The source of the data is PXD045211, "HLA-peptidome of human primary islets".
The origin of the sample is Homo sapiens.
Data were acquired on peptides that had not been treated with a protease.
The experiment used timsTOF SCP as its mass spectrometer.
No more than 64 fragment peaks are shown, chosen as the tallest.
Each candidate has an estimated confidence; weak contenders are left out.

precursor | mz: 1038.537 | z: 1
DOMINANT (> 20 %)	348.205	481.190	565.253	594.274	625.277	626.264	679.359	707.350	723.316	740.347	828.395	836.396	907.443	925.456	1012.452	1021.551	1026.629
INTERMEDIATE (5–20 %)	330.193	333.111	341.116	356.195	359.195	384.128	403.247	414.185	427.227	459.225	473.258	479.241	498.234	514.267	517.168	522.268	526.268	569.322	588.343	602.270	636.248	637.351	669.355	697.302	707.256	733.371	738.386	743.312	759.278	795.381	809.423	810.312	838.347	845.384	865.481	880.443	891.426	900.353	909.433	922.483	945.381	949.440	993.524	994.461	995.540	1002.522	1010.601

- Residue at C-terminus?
  That is leucine or isoleucine (L/I).

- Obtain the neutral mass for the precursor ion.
  Evaluating 1 × (m/z − 1.00728) gives 1037.530 Da.

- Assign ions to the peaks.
  925.456: y8
828.395: y7
679.359: a6
594.274: b5
907.443: b8
707.350: b6
481.190: PHMD internal
348.205: b3
836.396: b7
723.316: PHMDIE internal
479.241: b4

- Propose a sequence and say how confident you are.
  IPHMDIEAL (secure, 99%)

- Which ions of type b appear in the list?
  b3, b4, b5, b6, b7 and b8.

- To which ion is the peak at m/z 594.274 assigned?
  m/z 594.274, ion b5, the first 5 residues (IPHMD), charge 1+.